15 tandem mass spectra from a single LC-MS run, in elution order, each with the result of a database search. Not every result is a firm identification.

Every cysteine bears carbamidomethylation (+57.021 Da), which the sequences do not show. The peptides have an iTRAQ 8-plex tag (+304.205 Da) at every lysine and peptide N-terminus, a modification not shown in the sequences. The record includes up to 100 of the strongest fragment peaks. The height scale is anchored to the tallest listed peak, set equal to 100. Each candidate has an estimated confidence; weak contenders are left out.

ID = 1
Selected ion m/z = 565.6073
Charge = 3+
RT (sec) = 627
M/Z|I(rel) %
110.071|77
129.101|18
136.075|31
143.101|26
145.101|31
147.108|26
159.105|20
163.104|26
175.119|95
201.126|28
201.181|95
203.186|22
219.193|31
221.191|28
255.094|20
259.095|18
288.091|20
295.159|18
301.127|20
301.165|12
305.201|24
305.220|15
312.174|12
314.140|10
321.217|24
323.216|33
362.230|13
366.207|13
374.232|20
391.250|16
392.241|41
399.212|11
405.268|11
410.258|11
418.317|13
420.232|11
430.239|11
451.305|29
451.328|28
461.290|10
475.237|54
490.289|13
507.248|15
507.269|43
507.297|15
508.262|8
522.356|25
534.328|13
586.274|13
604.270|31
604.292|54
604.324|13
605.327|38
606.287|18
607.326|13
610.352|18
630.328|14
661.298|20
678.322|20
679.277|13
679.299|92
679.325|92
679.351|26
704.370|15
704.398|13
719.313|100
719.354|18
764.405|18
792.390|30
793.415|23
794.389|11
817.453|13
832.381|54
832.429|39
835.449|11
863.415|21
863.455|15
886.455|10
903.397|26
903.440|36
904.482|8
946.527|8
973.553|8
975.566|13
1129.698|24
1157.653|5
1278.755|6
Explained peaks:
| m/z | ion |
|---|---|
| 110.071 | Imm-H |
| 136.075 | Imm-Y |
| 175.119 | y1 |
| 312.174 | y2 |
| 392.241 | b1 |
| 475.237 | y3 |
| 507.269 | b2 |
| 586.274 | y4-H2O |
| 604.292 | y4 |
| 661.298 | b4-H2O |
| 679.325 | b4 |
| 719.313 | y5 |
| 764.405 | a5 |
| 792.390 | b5 |
| 832.381 | y6 |
| 835.449 | a6 |
| 863.455 | b6 |
| 903.440 | y7 |
Possible identities:
1) SN[+0.9840]GDIAIDEYHR	0.99

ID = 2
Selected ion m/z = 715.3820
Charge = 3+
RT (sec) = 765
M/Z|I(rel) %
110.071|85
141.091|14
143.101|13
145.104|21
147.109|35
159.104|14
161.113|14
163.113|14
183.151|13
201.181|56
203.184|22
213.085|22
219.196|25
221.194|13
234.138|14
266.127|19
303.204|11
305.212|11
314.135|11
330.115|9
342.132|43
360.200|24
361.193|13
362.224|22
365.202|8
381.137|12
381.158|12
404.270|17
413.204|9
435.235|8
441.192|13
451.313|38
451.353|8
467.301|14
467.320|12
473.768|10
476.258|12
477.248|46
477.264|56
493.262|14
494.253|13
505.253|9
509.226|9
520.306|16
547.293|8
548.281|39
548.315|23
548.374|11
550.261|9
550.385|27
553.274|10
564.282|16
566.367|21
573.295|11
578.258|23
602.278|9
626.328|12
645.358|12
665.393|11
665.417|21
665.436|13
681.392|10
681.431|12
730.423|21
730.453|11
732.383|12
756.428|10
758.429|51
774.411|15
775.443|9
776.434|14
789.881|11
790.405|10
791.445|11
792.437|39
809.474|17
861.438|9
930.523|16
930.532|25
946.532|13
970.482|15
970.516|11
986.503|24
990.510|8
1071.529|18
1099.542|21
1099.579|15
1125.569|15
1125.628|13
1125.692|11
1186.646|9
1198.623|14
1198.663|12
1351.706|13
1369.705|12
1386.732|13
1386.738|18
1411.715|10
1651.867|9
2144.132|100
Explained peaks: none
Possible identities: none found

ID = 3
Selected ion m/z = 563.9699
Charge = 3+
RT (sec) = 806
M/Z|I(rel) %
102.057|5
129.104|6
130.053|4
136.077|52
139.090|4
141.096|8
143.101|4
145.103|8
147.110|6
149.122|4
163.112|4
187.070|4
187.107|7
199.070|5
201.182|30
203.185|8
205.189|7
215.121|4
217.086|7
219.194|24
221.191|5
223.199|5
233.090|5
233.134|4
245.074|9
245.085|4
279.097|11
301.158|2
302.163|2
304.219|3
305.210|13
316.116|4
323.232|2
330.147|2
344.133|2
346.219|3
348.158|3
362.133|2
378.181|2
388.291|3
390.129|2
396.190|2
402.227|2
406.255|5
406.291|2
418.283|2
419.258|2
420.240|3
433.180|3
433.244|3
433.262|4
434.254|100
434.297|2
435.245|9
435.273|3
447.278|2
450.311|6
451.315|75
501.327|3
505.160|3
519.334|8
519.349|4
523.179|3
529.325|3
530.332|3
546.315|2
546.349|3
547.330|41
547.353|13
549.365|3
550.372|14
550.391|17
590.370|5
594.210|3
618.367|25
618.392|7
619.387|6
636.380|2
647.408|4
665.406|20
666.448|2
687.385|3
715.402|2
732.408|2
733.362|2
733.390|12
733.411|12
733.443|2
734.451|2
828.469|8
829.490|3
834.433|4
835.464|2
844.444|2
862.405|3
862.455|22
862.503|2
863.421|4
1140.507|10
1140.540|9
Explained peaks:
| m/z | ion |
|---|---|
| 136.077 | Imm-Y |
| 187.070 | internal AN[+0.9840] |
| 245.074 | internal N[+0.9840]E |
| 279.097 | internal YD |
| 305.210 | intact tag |
| 406.255 | a1 |
| 434.254 | b1 |
| 434.297 | y1-NH3 |
| 451.315 | y1 |
| 519.349 | a2 |
| 529.325 | b2-H2O |
| 547.330 | b2 |
| 550.391 | y2 |
| 590.370 | a3 |
| 618.367 | b3 |
| 647.408 | y3-H2O |
| 665.406 | y3 |
| 715.402 | b4-H2O |
| 733.411 | b4 |
| 828.469 | y4 |
| 844.444 | b5-H2O |
| 862.455 | b5 |
| 1140.540 | b7 |
Possible identities:
1) EIAN[+0.9840]EYDVK	0.99

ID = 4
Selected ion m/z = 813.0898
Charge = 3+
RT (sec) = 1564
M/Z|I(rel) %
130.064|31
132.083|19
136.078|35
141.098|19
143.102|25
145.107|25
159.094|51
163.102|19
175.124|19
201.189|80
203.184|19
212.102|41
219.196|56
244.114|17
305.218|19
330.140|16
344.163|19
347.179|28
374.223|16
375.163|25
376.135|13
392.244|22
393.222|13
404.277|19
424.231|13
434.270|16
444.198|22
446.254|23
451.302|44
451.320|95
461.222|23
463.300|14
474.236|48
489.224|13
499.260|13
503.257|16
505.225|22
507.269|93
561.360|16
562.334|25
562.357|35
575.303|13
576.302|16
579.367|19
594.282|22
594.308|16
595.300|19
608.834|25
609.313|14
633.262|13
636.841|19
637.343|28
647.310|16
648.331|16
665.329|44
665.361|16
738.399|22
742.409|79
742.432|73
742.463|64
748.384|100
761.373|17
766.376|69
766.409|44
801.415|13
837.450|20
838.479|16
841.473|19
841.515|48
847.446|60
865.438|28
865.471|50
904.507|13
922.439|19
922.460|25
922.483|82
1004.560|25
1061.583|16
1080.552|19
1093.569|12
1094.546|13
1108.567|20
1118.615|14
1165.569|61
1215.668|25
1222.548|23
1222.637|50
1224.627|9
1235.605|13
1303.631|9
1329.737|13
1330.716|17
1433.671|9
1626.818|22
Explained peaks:
| m/z | ion |
|---|---|
| 136.078 | Imm-Y |
| 159.094 | Imm-W |
| 212.102 | internal GGP |
| 375.163 | internal PGGY |
| 392.244 | b1 |
| 451.320 | y1 |
| 474.236 | internal PGGYV |
| 507.269 | b2 |
| 561.360 | y2-H2O |
| 562.357 | y2-NH3 |
| 576.302 | b3-H2O |
| 579.367 | y2 |
| 594.308 | b3 |
| 636.841 | y9++ |
| 637.343 | a4 |
| 665.329 | b4 |
| 665.361 | y10++ |
| 742.432 | y3 |
| 748.384 | b5-H2O |
| 766.376 | b5 |
| 841.515 | y4 |
| 847.446 | b6-H2O |
| 865.471 | b6 |
| 922.483 | b7 |
| 1004.560 | y5 |
| 1061.583 | y6 |
| 1080.552 | a8 |
| 1108.567 | b8 |
| 1118.615 | y7 |
| 1165.569 | b9 |
| 1215.668 | y8 |
| 1433.671 | b13 |
Possible identities:
1) SDSATVGWGGPGGYVYQK	0.75

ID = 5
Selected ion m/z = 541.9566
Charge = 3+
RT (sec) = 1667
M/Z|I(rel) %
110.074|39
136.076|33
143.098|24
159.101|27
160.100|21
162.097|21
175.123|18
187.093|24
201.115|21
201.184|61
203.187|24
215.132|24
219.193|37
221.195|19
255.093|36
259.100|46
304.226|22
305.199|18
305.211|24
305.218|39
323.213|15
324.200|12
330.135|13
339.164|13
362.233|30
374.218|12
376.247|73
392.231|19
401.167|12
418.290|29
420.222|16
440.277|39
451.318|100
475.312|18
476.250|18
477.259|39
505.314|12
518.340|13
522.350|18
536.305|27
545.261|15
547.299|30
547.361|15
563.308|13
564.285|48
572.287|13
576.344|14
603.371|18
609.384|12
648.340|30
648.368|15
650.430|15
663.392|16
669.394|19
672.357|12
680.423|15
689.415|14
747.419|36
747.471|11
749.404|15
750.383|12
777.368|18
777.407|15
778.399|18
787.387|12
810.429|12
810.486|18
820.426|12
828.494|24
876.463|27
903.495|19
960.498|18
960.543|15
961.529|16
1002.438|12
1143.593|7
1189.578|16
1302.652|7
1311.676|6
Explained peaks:
| m/z | ion |
|---|---|
| 305.211 | intact tag |
| 362.233 | b1 |
| 374.218 | y6++ |
| 477.259 | b2 |
| 536.305 | a3 |
| 547.299 | y4 |
| 564.285 | b3 |
| 648.340 | y5 |
| 747.419 | y6 |
| 749.404 | a6 |
| 777.407 | b6 |
| 876.463 | b7 |
| 903.495 | y8 |
| 960.543 | y9 |
Possible identities:
1) GDSVGGVVTCIVR isolated at M+1	0.99

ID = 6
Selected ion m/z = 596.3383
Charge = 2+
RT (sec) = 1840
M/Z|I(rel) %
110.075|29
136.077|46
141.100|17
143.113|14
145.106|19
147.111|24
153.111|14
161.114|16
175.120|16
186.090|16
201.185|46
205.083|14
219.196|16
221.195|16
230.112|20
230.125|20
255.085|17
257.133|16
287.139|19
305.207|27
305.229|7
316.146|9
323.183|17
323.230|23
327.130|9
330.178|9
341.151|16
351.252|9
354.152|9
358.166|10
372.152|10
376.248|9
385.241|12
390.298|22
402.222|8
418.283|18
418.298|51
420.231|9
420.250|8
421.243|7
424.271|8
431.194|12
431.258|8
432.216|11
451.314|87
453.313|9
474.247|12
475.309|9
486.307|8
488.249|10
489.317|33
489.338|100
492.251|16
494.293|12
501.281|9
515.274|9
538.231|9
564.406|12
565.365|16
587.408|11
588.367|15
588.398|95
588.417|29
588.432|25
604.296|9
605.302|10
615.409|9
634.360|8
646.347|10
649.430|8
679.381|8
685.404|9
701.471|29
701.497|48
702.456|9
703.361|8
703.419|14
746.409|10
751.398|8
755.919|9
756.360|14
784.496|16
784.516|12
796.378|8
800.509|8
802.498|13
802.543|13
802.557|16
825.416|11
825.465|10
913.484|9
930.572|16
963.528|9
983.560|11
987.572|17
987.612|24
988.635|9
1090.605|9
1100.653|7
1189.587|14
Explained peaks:
| m/z | ion |
|---|---|
| 205.083 | y2 |
| 372.152 | y4-H2O |
| 390.298 | a1 |
| 418.298 | b1 |
| 489.338 | b2 |
| 588.398 | b3 |
| 604.296 | y6 |
| 701.497 | b4 |
| 703.361 | y7 |
| 784.516 | b5-H2O |
| 802.543 | b5 |
| 987.612 | b7 |
Possible identities:
1) IAVITQGAD	0.98

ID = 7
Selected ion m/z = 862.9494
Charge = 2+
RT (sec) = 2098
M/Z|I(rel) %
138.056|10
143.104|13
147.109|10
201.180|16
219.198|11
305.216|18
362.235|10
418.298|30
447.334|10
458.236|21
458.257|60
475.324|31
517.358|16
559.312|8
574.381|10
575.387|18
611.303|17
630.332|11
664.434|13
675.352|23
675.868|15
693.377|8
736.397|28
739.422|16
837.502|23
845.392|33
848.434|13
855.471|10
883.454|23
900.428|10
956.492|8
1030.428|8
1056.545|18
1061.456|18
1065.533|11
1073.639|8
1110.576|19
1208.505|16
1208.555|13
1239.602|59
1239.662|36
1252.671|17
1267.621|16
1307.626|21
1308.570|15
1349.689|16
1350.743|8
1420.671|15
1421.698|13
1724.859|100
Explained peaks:
| m/z | ion |
|---|---|
| 305.216 | intact tag |
| 418.298 | b1 |
| 458.257 | y3 |
| 517.358 | b2 |
| 664.434 | b3 |
| 845.392 | y7 |
| 1061.456 | y9 |
| 1208.555 | y10 |
| 1307.626 | y11 |
Possible identities:
1) IVFTN[+0.9840]GSQDPWR	0.50

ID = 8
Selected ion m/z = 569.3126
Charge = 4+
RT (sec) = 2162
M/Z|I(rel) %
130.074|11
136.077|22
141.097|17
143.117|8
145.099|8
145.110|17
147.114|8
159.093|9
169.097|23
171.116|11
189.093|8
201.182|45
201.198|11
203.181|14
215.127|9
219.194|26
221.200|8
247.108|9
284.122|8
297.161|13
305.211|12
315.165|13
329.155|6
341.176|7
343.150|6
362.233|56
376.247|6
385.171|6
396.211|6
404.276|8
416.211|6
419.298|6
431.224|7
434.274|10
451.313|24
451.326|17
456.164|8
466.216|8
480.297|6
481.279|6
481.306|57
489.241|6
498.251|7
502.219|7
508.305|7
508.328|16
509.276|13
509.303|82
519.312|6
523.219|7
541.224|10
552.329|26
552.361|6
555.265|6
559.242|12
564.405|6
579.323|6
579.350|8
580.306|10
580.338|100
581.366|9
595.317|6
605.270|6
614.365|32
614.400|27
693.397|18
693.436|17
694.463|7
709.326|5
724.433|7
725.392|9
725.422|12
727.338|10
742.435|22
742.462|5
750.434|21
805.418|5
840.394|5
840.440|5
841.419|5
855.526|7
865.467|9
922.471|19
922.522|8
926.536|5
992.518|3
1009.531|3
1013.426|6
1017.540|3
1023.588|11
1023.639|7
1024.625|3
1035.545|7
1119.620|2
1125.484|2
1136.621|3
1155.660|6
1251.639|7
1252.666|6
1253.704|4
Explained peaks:
| m/z | ion |
|---|---|
| 136.077 | Imm-Y |
| 284.122 | internal DPA |
| 305.211 | intact tag |
| 362.233 | b1 |
| 385.171 | internal TDPA |
| 451.313 | y1 |
| 481.306 | a2 |
| 509.303 | b2 |
| 580.338 | b3 |
| 693.436 | b4 |
| 725.422 | y3-NH3 |
| 742.435 | y3 |
| 750.434 | b5 |
| 855.526 | y4 |
| 865.467 | b6 |
| 1119.620 | b9-NH3 |
| 1136.621 | b9 |
| 1251.639 | b10 |
Possible identities:
1) GFAIGN[+0.9840]GLTDPAIQYK	0.98

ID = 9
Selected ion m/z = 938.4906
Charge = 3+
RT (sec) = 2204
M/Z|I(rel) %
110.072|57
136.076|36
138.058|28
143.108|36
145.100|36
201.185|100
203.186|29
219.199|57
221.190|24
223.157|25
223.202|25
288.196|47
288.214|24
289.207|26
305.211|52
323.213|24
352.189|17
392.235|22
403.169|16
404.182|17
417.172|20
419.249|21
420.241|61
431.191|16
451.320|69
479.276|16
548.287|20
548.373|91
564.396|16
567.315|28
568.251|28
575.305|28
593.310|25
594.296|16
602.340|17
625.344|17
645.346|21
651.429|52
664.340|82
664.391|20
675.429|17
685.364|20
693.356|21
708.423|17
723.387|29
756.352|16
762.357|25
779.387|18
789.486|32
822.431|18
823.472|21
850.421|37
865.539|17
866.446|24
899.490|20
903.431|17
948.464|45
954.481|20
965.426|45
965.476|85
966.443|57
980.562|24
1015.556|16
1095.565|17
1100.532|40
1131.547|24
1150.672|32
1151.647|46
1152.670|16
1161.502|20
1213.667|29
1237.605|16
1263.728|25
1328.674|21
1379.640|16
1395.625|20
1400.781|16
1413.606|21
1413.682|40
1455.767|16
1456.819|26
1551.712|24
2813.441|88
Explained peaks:
| m/z | ion |
|---|---|
| 110.072 | Imm-H |
| 136.076 | Imm-Y |
| 305.211 | intact tag |
| 451.320 | y1 |
| 479.276 | b2 |
| 564.396 | y2 |
| 567.315 | y8-NH3++ |
| 575.305 | b3-H2O |
| 593.310 | b3 |
| 651.429 | y3 |
| 850.421 | b5 |
| 865.539 | y5 |
| 965.476 | b6 |
| 966.443 | b15-NH3++ |
| 980.562 | y6 |
| 1131.547 | b8-H2O |
| 1150.672 | y8 |
| 1263.728 | y9 |
| 1395.625 | b10-H2O |
| 1400.781 | y10 |
| 1413.682 | b10 |
| 2813.441 | prec |
Possible identities:
1) SSNAWDPSYTHIGIDVN[+0.9840]SIK	0.98

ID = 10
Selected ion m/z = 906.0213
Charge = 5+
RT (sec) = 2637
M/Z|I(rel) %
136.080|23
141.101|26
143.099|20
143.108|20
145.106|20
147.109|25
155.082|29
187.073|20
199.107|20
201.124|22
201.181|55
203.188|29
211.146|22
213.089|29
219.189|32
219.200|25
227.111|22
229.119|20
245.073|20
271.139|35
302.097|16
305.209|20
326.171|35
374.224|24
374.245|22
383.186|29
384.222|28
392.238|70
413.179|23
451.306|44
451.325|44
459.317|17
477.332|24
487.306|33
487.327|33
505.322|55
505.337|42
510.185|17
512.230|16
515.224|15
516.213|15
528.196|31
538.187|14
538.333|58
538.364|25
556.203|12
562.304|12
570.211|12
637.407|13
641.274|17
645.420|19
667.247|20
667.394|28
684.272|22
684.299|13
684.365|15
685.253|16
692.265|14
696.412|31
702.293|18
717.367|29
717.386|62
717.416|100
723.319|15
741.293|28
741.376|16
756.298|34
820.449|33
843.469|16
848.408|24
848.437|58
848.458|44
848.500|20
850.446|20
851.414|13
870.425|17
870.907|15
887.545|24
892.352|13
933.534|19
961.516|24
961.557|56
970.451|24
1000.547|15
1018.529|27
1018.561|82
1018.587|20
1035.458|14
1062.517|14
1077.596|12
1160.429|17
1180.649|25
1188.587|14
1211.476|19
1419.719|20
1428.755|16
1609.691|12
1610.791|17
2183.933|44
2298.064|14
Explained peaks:
| m/z | ion |
|---|---|
| 302.097 | internal GED |
| 326.171 | internal LPD |
| 392.238 | b1 |
| 451.325 | y1 |
| 477.332 | a2 |
| 487.327 | b2-H2O |
| 505.322 | b2 |
| 528.196 | internal PEGED |
| 667.394 | y3 |
| 717.416 | b4 |
| 741.376 | y10++ |
| 848.458 | b5 |
| 870.425 | y12++ |
| 961.516 | b6 |
| 970.451 | y14++ |
| 1000.547 | b7-H2O |
| 1018.561 | b7 |
| 1180.649 | y7 |
| 1610.791 | y11 |
| 2183.933 | y16 |
Possible identities:
1) SLPDMLGPLDENDPEGEDIDEEAEEDADRDELESK isolated at M+1	0.80
2) SLPDMLGPLDEN[+0.9840]DPEGEDIDEEAEEDADRDELESK	0.05

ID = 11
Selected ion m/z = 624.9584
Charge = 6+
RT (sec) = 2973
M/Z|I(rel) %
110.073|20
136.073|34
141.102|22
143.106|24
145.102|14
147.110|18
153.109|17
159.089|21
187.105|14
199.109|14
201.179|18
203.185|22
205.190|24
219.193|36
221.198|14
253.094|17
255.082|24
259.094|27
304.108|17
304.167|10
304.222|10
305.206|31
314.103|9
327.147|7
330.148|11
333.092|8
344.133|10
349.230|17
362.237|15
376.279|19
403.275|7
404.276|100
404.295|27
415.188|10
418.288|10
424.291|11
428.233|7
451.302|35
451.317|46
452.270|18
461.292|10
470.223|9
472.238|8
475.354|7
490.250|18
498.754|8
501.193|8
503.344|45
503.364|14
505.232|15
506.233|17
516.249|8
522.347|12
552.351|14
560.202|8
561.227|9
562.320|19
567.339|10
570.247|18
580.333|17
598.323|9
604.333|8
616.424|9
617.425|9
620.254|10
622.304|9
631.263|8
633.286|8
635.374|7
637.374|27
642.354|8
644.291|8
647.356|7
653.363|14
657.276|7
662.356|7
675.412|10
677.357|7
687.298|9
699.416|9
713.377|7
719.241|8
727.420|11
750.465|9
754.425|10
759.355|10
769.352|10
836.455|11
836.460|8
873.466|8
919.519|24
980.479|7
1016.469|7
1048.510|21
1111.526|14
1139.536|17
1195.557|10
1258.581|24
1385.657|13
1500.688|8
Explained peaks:
| m/z | ion |
|---|---|
| 110.073 | Imm-H |
| 424.291 | a1 |
| 451.317 | y1 |
| 490.250 | b5++ |
| 552.351 | a2 |
| 580.333 | b2 |
| 637.374 | y3 |
| 699.416 | a3 |
| 750.465 | y4 |
| 1385.657 | b8 |
| 1500.688 | b9 |
Possible identities:
1) FQFHDCFVN[+0.9840]GCDGSMLLDDTPTMLGEK isolated at M+1	0.80
2) FQFHDCFVNGCDGSMLLDDTPTMLGEK isolated at M+2	0.05

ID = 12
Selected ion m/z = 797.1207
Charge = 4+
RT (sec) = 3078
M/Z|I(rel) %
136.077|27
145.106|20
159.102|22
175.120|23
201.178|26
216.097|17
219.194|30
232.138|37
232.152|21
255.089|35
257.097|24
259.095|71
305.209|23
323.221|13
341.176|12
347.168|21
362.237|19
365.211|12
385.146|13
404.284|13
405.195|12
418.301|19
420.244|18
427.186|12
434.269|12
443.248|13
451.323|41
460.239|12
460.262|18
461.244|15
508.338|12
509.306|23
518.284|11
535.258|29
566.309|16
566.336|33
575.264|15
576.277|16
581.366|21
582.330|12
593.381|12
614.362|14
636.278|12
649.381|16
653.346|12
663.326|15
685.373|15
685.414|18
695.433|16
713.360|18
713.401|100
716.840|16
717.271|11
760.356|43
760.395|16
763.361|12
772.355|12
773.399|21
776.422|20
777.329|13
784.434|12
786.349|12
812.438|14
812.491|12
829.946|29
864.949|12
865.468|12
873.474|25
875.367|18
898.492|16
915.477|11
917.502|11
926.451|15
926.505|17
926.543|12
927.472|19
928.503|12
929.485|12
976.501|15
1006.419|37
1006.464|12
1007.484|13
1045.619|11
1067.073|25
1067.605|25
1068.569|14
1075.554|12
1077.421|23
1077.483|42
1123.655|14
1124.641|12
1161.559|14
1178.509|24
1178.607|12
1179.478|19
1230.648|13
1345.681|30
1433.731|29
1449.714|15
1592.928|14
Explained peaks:
| m/z | ion |
|---|---|
| 175.120 | y1 |
| 232.138 | y2 |
| 347.168 | y3 |
| 362.237 | b1 |
| 509.306 | b2 |
| 713.401 | b4 |
| 760.356 | y7 |
| 926.505 | b6 |
| 1006.419 | y9 |
| 1077.483 | y10 |
| 1178.509 | y11 |
Possible identities:
1) GFGFVNFSSDESASSALTAMDGQDLN[+0.9840]GR	0.90

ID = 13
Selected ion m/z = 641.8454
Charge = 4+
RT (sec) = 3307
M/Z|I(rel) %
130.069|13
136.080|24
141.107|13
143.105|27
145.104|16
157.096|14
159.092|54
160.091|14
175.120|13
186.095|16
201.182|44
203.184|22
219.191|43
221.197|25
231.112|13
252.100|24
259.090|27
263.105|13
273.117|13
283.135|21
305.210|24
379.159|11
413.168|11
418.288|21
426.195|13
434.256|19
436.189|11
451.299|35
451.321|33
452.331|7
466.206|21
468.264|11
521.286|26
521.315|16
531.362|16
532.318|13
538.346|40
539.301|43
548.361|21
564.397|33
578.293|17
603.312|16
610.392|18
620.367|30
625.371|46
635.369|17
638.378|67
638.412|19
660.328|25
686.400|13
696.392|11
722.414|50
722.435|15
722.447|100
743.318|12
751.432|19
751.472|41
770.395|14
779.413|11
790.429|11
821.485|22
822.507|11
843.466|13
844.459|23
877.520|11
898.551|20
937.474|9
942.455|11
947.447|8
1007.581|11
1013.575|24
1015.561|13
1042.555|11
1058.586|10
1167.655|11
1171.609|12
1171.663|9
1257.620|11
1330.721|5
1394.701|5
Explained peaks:
| m/z | ion |
|---|---|
| 159.092 | Imm-W |
| 305.210 | intact tag |
| 451.321 | y1 |
| 521.315 | y2-NH3 |
| 538.346 | y2 |
| 610.392 | a3 |
| 620.367 | b3-H2O |
| 625.371 | y3 |
| 638.378 | b3 |
| 722.435 | y4 |
| 751.472 | b4 |
| 898.551 | b5 |
| 1007.581 | y6 |
| 1013.575 | b6 |
| 1171.609 | b8 |
Possible identities:
1) FSVIFDTGSAN[+0.9840]LWVPSSK	0.65
2) FSVIFDTGSANLWVPSSK isolated at M+1	0.25

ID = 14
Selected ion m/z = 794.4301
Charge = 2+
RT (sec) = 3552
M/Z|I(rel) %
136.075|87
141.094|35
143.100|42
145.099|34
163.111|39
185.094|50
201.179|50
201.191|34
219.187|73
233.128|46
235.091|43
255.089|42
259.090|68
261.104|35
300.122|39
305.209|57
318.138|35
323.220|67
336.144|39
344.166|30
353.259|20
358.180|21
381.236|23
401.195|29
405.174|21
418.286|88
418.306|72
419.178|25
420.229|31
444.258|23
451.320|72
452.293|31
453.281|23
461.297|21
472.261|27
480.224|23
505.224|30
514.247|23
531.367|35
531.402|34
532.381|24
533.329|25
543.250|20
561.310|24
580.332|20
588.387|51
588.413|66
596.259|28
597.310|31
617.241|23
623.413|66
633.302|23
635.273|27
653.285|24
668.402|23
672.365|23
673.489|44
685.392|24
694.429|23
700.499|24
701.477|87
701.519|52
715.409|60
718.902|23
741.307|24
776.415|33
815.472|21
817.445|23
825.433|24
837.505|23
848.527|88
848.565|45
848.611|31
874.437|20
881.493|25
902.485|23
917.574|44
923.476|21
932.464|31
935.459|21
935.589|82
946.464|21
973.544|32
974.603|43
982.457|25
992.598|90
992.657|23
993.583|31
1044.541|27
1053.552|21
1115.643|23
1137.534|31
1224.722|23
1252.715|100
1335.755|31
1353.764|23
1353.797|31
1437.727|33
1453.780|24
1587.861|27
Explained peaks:
| m/z | ion |
|---|---|
| 136.075 | Imm-Y |
| 235.091 | y2 |
| 336.144 | y3 |
| 588.413 | b3 |
| 596.259 | y5 |
| 635.273 | y6-H2O |
| 653.285 | y6 |
| 673.489 | a4 |
| 701.477 | b4 |
| 848.565 | b5 |
| 917.574 | b6-H2O |
| 935.589 | b6 |
| 974.603 | b7-H2O |
| 982.457 | y9-H2O |
| 992.598 | b7 |
| 1252.715 | b9 |
| 1335.755 | b10-H2O |
| 1353.764 | b10 |
| 1587.861 | prec |
Possible identities:
1) LLGLFSGPYTTD	0.99

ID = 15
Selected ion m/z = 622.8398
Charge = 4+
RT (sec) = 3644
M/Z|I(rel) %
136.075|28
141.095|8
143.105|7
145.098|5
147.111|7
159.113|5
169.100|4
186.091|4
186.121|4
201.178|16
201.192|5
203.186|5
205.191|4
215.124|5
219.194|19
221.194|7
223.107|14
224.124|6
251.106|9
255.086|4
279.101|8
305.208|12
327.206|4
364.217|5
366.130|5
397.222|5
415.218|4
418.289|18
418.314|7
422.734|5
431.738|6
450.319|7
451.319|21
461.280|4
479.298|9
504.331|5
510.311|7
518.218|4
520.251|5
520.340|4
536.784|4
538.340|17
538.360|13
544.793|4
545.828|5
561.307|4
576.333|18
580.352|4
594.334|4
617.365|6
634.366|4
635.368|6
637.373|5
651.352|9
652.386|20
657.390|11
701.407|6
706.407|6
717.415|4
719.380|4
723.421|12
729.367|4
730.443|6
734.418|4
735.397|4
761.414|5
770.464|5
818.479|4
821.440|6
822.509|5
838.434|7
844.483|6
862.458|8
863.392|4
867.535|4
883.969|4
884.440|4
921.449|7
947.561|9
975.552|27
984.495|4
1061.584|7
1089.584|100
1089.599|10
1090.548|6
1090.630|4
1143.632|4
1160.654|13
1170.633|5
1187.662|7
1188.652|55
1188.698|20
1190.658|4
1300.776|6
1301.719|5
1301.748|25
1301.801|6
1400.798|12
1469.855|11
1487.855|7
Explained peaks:
| m/z | ion |
|---|---|
| 136.075 | Imm-Y |
| 366.130 | internal SYD |
| 422.734 | b5-H2O++ |
| 431.738 | b5++ |
| 451.319 | y1 |
| 520.340 | y2-H2O |
| 536.784 | b7-NH3++ |
| 538.360 | y2 |
| 576.333 | b2 |
| 635.368 | y3-NH3 |
| 652.386 | y3 |
| 706.407 | y4-NH3 |
| 723.421 | y4 |
| 761.414 | b4 |
| 821.440 | y5-NH3 |
| 862.458 | b5 |
| 975.552 | b6 |
| 984.495 | y6-NH3 |
| 1089.599 | b7 |
| 1170.633 | b8-H2O |
| 1188.652 | b8 |
| 1301.748 | b9 |
| 1400.798 | b10 |
| 1469.855 | b11-H2O |
| 1487.855 | b11 |
Possible identities:
1) RN[+0.9840]GQTLNVLVSYDANSK	0.85

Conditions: Sample: Arachis hypogaea. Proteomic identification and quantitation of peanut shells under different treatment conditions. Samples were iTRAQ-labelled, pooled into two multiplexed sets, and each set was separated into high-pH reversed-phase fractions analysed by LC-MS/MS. The sample: run type: fraction series; material: shell; extract: high-pH reversed-phase peptide fraction; itraq channels: mixed treatment conditions. Protease for the digest: trypsin. Measured on TripleTOF 5600.